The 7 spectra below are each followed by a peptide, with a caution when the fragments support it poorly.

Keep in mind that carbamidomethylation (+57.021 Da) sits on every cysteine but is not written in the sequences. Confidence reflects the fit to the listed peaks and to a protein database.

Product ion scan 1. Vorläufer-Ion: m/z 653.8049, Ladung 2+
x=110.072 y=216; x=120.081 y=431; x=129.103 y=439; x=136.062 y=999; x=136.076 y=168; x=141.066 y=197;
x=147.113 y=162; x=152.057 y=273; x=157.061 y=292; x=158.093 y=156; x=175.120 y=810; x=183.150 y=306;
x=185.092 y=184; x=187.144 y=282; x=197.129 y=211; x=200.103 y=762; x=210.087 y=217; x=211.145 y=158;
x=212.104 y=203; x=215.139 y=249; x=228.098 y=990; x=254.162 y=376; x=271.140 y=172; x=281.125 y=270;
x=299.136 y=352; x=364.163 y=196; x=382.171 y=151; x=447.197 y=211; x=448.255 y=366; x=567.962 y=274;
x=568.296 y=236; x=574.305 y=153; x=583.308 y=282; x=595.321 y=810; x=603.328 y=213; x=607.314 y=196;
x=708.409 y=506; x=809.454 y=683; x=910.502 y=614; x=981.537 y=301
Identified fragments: {"175.120": "y(1)", "448.255": "y(4)", "595.321": "y(5)", "708.409": "y(6)", "809.454": "y(7)", "910.502": "y(8)", "981.537": "y(9)", "158.093": "y(1)-NH3", "157.061": "b(2)-H3PO4", "228.098": "b(3)-H3PO4", "299.136": "b(4)-H3PO4", "187.144": "int TL-CO", "197.129": "int TL-H2O", "215.139": "int TL", "120.081": "Imm-F"}
Hits:
* SS(ph)AATTLFSSVR [70%]
* S(ph)SAATTLFSSVR [25%]
Protein match: Inheritance of peroxisomes protein 1 (NCU02359, Q7S4W7)

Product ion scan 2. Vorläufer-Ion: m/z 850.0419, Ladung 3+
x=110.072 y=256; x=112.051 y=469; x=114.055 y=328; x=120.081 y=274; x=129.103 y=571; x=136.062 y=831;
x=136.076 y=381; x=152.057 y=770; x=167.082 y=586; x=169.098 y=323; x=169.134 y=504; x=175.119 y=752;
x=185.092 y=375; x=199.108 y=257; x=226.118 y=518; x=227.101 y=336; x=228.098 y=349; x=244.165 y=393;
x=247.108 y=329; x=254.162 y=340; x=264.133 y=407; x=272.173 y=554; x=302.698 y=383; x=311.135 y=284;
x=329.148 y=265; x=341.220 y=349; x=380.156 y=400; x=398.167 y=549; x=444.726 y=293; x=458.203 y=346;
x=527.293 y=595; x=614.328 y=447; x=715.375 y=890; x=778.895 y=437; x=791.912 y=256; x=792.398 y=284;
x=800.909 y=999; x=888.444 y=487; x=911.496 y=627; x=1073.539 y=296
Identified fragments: {"175.119": "y(1)", "527.293": "y(5)", "614.328": "y(6)", "715.375": "y(7)", "911.496": "y(9)", "264.133": "a(2)", "110.072": "Imm-H", "120.081": "Imm-F", "136.076": "Imm-Y"}
Hits:
* QYTT(ph)PPHTFTTTT(ph)PVTSPAPSR [10%]
* QYTT(ph)PPHT(ph)FTTTTPVTSPAPSR [5%]
* QYTT(ph)PPHTFT(ph)TTTPVTSPAPSR [5%]
* QYT(ph)T(ph)PPHTFTTTTPVTSPAPSR [5%]

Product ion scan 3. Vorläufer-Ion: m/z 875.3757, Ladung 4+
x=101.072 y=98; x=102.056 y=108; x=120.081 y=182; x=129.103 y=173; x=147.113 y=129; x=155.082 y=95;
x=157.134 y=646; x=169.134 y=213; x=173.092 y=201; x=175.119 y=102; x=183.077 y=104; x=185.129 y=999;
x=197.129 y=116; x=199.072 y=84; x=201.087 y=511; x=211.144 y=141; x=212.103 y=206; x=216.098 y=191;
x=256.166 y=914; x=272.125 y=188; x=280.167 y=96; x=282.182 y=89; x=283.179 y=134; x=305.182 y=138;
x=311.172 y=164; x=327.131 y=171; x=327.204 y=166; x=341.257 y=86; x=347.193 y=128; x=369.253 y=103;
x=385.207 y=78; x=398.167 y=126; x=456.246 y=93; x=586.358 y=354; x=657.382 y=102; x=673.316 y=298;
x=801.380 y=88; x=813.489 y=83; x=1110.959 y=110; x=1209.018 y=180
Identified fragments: {"147.113": "y(1)", "347.193": "y(3)", "673.316": "y(6)", "801.380": "y(8)", "185.129": "b(2)", "256.166": "b(3)", "369.253": "b(4)", "129.103": "y(1)-H2O", "1110.959": "y(21)-H3PO4 2+", "1209.018": "y(23)-H3PO4 2+", "157.134": "a(2)", "341.257": "a(4)", "169.134": "int PV-CO", "173.092": "int AE-CO", "183.077": "int AE-H2O", "197.129": "int PV", "201.087": "int AE", "212.103": "int PN", "216.098": "int SQ", "272.125": "int AEA", "327.131": "int PND", "385.207": "int ALAE", "398.167": "int APND", "101.072": "Imm-Q", "102.056": "Imm-E"}
Hits:
* ALALAEAESQPVTESEAAHDEHEDS(ph)GAPNDAEK [45%]
* ALALAEAESQPVTES(ph)EAAHDEHEDSGAPNDAEK [25%]
* ALALAEAESQPVT(ph)ESEAAHDEHEDSGAPNDAEK [15%]
Protein match: Uncharacterized protein (NCU01283, V5IMD1)

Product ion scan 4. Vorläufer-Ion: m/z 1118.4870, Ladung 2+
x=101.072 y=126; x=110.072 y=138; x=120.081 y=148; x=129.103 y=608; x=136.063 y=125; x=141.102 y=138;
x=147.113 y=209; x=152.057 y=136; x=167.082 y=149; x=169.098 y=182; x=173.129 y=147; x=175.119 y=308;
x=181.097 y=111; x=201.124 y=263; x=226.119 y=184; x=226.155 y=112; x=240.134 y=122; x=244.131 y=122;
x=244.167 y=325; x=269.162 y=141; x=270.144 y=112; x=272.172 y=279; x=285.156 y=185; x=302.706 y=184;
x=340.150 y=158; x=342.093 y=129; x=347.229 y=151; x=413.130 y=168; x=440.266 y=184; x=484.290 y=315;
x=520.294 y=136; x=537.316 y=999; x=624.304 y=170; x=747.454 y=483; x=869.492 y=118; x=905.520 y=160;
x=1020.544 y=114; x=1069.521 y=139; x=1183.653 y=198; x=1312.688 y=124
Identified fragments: {"147.113": "y(1)", "347.229": "y(3)", "484.290": "y(4)", "869.492": "y(8)", "1183.653": "y(12)", "1312.688": "y(13)", "129.103": "y(1)-H2O", "1069.521": "p-H3PO4 2+", "110.072": "Imm-H"}
Hits:
* DAS(ph)PSEDAAEGGSLANSIHSLK [75%]
* DASPS(ph)EDAAEGGSLANSIHSLK [15%]
Protein match: Mitochondrial adapter protein MCP1 transmembrane domain-containing protein (NCU09972, Q7S0L4)

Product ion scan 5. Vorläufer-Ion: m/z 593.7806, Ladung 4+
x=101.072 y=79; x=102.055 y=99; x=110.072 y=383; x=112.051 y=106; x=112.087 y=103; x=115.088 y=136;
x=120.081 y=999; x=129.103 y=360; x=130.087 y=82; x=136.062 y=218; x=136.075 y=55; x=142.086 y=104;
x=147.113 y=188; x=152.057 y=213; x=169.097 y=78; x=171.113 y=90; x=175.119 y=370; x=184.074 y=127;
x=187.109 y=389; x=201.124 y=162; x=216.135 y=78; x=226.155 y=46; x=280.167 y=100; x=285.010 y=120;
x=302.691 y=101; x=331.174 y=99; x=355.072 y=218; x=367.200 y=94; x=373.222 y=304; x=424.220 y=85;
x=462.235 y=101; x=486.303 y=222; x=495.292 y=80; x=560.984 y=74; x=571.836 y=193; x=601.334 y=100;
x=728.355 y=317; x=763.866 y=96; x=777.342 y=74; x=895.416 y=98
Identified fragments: {"175.119": "y(1)", "373.222": "y(3)", "486.303": "y(4)", "601.334": "y(5)", "331.174": "b(3)", "777.342": "b(14) 2+", "728.355": "b(14)-H3PO4 2+", "763.866": "b(15)-H3PO4 2+", "102.055": "Imm-E", "112.087": "Imm-R-NH3", "120.081": "Imm-F"}
Hits:
* SSRPS(ph)LEGGRPSFDAFDLPTR [70%]
* SSRPSLEGGRPS(ph)FDAFDLPTR [15%]
Protein match: non-specific serine/threonine protein kinase (stk-38, Q7SBC1)

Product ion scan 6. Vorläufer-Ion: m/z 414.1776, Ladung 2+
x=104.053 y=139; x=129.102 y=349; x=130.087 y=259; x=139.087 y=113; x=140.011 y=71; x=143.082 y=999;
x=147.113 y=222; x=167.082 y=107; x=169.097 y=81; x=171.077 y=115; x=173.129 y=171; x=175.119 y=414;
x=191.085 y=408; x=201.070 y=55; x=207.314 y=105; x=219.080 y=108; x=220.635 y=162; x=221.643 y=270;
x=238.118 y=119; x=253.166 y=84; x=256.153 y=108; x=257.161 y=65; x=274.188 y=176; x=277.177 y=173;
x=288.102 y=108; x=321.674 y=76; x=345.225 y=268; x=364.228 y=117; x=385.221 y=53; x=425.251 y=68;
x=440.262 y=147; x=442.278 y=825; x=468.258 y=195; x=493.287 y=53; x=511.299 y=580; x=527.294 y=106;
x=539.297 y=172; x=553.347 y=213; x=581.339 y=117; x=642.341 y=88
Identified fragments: {"175.119": "y(1)", "274.188": "y(2)", "345.225": "y(3)", "442.278": "y(4)", "221.643": "y(4) 2+", "219.080": "b(2)", "257.161": "y(2)-NH3", "425.251": "y(4)-NH3", "511.299": "y(5)-H3PO4", "256.153": "y(5)-H3PO4 2+", "642.341": "y(6)-H3PO4", "321.674": "y(6)-H3PO4 2+", "201.070": "b(2)-H2O", "288.102": "b(3)-H3PO4", "191.085": "a(2)", "169.097": "int PA", "104.053": "Imm-M"}
Hits:
* SMS(ph)PAVR [99%]
Mass error: -0.2 ppm
Backbone bonds with an ion: 5 of 6
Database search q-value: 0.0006
Protein match: dynamin GTPase (NCU09808, Q7SDJ3)
Residues the ladder does not order: S1-M2

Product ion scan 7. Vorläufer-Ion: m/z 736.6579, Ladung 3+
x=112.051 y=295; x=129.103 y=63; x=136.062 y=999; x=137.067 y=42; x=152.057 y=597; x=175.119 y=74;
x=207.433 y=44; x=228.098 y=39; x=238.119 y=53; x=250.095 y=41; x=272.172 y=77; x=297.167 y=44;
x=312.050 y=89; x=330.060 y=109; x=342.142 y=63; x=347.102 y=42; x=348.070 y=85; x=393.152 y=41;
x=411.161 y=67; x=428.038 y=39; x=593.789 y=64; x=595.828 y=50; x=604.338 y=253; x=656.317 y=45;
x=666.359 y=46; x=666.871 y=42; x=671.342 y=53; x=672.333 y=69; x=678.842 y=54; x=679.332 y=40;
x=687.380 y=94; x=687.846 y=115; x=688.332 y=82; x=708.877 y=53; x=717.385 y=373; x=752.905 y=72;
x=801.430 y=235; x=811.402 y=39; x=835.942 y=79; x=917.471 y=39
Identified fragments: {"175.119": "y(1)", "272.172": "y(2)", "604.338": "y(11) 2+", "717.385": "y(13) 2+", "752.905": "y(14) 2+", "801.430": "y(15) 2+", "595.828": "y(11)-NH3 2+", "708.877": "y(13)-NH3 2+", "835.942": "y(16)-H3PO4 2+", "228.098": "b(3)-H3PO4", "342.142": "b(4)-H3PO4"}
Hits:
* S(ph)GTNS(ph)PAPEPQANGSRPKPR [55%]
* SGT(ph)NS(ph)PAPEPQANGSRPKPR [35%]
Protein match: Proteophosphoglycan 5 (NCU06223, Q7SBT2)

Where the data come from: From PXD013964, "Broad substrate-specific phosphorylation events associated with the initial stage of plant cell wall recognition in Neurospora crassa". Sampled organism(s): Neurospora crassa. Digest: trypsin. The instrument was Q Exactive.